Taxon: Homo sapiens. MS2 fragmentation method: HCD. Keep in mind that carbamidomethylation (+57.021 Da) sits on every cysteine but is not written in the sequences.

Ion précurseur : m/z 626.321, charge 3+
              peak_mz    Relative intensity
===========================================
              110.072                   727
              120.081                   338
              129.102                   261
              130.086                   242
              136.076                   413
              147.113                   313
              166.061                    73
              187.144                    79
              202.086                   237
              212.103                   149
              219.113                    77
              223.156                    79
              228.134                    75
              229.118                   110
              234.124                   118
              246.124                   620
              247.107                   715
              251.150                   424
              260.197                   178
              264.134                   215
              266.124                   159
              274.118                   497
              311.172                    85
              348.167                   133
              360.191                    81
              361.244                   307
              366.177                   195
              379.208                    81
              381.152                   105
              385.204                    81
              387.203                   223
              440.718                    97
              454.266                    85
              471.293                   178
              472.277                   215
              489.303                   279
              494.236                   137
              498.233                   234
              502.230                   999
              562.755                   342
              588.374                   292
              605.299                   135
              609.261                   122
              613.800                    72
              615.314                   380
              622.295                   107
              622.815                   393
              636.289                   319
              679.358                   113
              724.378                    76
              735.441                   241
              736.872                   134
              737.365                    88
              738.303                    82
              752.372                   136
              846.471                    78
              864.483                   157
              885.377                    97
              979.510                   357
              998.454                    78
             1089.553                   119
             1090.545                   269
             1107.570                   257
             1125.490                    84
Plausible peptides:
1. QYIDLHQDEFVQTLK, probability 0.99
Modified residues: none | Formula: C85H129N21O27 | Protein match: Beta-Ala-His dipeptidase (CNDP1, Q96KN2) | Taxon: Homo sapiens | Observed mass: 1875.941 Da
Fragment matches:
| m/z | ion |
|---|---|
| 147.113 | y_1 |
| 260.197 | y_2 |
| 361.244 | y_3 |
| 489.303 | y_4 |
| 588.374 | y_5 |
| 735.441 | y_6 |
| 864.483 | y_7 |
| 979.510 | y_8 |
| 1107.570 | y_9 |
| 622.815 | y_10++ |
| 679.358 | y_11++ |
| 736.872 | y_12++ |
| 129.102 | y_1-H2O |
| 130.086 | y_1-NH3 |
| 471.293 | y_4-H2O |
| 472.277 | y_4-NH3 |
| 846.471 | y_7-H2O |
| 1089.553 | y_9-H2O |
| 1090.545 | y_9-NH3 |
| 274.118 | b_2-H2O |
| 387.203 | b_3-H2O |
| 502.230 | b_4-H2O |
| 615.314 | b_5-H2O |
| 752.372 | b_6-H2O |
| 440.718 | b_7-H2O++ |
| 498.233 | b_8-H2O++ |
| 1125.490 | b_9-NH3 |
| 562.755 | b_9-H2O++ |
| 636.289 | b_10-H2O++ |
| 264.134 | a_2 |
| 223.156 | internal LH-CO |
| 228.134 | internal VQ |
| 229.118 | internal ID |
| 251.150 | internal LH |
| 266.124 | internal HQ |
| 366.177 | internal DLH |
| 379.208 | internal LHQ |
| 381.152 | internal HQD |
| 494.236 | internal DLHQ |
| 110.072 | imm H |
| 120.081 | imm F |
| 136.076 | imm Y |